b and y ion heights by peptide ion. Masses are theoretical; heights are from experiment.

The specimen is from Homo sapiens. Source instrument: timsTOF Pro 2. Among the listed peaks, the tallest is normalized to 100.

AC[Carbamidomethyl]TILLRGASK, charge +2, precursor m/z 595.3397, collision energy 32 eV
232.0750; I=15 b2
234.1448; I=14 y2
305.1819; I=10 y3
333.1227; I=13 b3
362.2034; I=18 y4
446.2068; I=12 b4
518.3045; I=39 y5
559.2908; I=13 b5
631.3886; I=43 y6
672.3749; I=7 b6
744.4727; I=100 y7
828.4760; I=11 b7
857.5567; I=44 y8
885.4975; I=11 b8
956.5346; I=19 b9
958.6044; I=73 y9
1043.5667; I=3 b10
1118.6350; I=10 y10

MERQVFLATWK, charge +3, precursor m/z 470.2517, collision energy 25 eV
322.6629; I=100 b5++
333.1921; I=47 y2
383.2183; I=50 y6++
434.2398; I=40 y3
505.2769; I=57 y4
545.2501; I=23 b4
618.3610; I=53 y5
639.3537; I=57 y10++
644.3185; I=52 b5
765.4294; I=39 y6
791.3869; I=74 b6
904.4709; I=41 b7
975.5081; I=31 b8

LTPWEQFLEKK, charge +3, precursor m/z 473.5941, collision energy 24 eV
275.2078; I=35 y2
517.3344; I=19 y4
554.2953; I=51 y8++
602.8217; I=100 y9++
653.3455; I=44 y10++
664.4028; I=20 y5
921.5040; I=27 y7
1107.5834; I=22 y8

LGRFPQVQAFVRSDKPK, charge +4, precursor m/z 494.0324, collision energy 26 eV
244.1656; I=97 y2
327.2139; I=51 b3
372.2605; I=40 y3
399.7347; I=46 b7++
474.2823; I=27 b4
524.3009; I=100 y9++
574.3195; I=18 y5
588.3302; I=54 y10++
637.8644; I=57 y11++
699.3937; I=44 b6
700.4015; I=42 b12++
701.8937; I=59 y12++
730.4206; I=49 y6
798.4621; I=15 b7
823.9543; I=69 y14++
829.4890; I=50 y7
976.5574; I=26 y8
1047.5946; I=40 y9

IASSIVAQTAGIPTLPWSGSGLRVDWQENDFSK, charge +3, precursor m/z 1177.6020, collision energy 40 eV
472.2766; I=100 b5
642.3821; I=59 b7
770.4407; I=76 b8
942.5255; I=60 b10
999.5469; I=37 b11
1112.6310; I=58 b12
1161.5612; I=39 y20++
1210.0875; I=53 y21++
1295.1403; I=98 y23++
1330.6588; I=59 y24++
1480.7305; I=63 y27++

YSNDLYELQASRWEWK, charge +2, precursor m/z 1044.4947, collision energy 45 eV
333.1921; I=24 y2
480.1725; I=100 b4
593.2566; I=83 b5
648.3140; I=31 y4
804.4152; I=73 y5
962.4843; I=50 y7
1197.5422; I=48 b10
1203.6270; I=88 y9
1440.6754; I=24 b12

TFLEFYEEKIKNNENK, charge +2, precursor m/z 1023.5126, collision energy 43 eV
618.2842; I=94 y5
638.3184; I=33 b5
930.4244; I=25 b7
987.5582; I=20 y8
1245.6433; I=100 y10
1300.6460; I=39 b10
1408.7067; I=39 y11
1656.8268; I=37 b13